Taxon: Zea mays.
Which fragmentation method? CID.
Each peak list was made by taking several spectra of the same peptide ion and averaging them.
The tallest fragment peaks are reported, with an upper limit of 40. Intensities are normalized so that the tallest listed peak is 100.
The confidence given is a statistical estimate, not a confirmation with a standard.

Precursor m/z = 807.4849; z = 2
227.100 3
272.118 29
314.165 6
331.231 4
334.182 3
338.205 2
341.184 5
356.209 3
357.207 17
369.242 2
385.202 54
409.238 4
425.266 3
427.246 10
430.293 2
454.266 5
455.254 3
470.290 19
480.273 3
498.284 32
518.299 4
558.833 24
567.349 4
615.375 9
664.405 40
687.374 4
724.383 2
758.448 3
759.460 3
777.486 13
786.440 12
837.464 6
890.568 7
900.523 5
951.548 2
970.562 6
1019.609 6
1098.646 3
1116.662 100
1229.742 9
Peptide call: AAELLPELLPHVLAK
Probability: 99%
Modifications: none
Formula: C76H128N18O20
Share of listed intensity explained: 89%
Peak annotations:
mz,ion
331.23,y3
430.29,y4
567.35,y5
664.41,y6
777.49,y7
890.57,y8
1019.61,y9
1116.66,y10
558.83,y10++
1229.74,y11
615.38,y11++
272.12,b3
385.20,b4
498.28,b5
724.38,b7
837.46,b8
1098.65,y10-H2O
480.27,b5-H2O
357.21,a4
470.29,a5
227.10,int(PE)
314.17,int(AEL)
334.18,int(PHV)
338.21,int(ELL-H2O)
356.21,int(ELL)
427.25,int(AELL)
518.30,int(PHVLA)
687.37,int(PELLPH)